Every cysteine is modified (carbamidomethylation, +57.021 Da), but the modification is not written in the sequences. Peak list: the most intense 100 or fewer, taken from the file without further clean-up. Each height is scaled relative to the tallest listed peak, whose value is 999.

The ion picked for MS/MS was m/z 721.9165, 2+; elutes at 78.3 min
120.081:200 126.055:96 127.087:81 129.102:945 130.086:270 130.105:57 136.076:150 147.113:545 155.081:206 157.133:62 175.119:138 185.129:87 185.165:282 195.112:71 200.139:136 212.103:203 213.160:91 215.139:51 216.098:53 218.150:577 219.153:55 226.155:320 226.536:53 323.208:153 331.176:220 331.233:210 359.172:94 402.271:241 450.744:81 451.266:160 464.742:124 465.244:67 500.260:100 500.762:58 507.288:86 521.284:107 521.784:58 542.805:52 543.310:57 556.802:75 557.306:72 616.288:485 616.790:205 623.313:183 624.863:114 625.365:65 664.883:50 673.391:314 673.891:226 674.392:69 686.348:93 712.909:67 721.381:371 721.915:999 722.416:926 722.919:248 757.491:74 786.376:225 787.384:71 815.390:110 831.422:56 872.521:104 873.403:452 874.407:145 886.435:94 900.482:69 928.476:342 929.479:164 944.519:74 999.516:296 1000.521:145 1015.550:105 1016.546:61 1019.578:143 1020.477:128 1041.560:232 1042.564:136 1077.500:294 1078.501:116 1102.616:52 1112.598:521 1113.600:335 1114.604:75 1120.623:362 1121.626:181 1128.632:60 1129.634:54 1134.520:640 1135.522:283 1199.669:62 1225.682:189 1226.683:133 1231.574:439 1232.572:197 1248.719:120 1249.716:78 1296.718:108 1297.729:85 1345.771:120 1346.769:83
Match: PPKTFDELIALAK (prob. 99%)
Molecular formula: C68H111N15O19
Error: +0.3 ppm
Share of listed intensity explained: 59%
Bonds covered: 11 of 12
Taxon: Fervidobacterium pennivorans
Neutral mass: 1441.818 Da
Termini: one end was not made by the enzyme
Interpreted peaks:
ion	m/z
y1 +K	147.11
y2 +A	218.15
y3 +L	331.23
y4 +A	402.27
y9	1019.58
y10 +T	1120.62
y11 +K	1248.72
y11^2	624.86
y12 +P	1345.77
y12^2	673.39
b2 +PP	195.11
b3 +K	323.21
b6 +TFD	686.35
b7 +E	815.39
b8 +L	928.48
b8^2	464.74
b9 +I	1041.56
b9^2	521.28
b10 +A	1112.60
b10^2	556.80
b11 +L	1225.68
b12 +A	1296.72
y1-18	129.10
y1-17	130.09
y2-18	200.14
y10-18	1102.62
a8	900.48
p-18^2	712.91
p^2	721.92
int. IA-28	157.13
int. IA	185.13
int. PK	226.16
immonium F	120.08
y1-18 M+1	130.11
y2 M+1	219.15
b8^2 M+1	465.24
b9^2 M+1	521.78
b10^2 M+1	557.31
y11^2 M+1	625.37
y12^2 M+1	673.89
y12^2 M+2	674.39
p^2 M+1	722.42
p^2 M+2	722.92
b8 M+1	929.48
b9 M+1	1042.56
b10 M+1	1113.60
b10 M+2	1114.60
y10 M+1	1121.63
b11 M+1	1226.68
y11 M+1	1249.72
b12 M+1	1297.73
y12 M+1	1346.77

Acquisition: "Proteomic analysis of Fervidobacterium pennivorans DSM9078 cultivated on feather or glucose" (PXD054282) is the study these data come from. Sample from Fervidobacterium pennivorans DSM 9078. Experimental condition: strain: DSM 9078; genome: CP003260. Proteolysis: trypsin. Instrument = Orbitrap Exploris 480.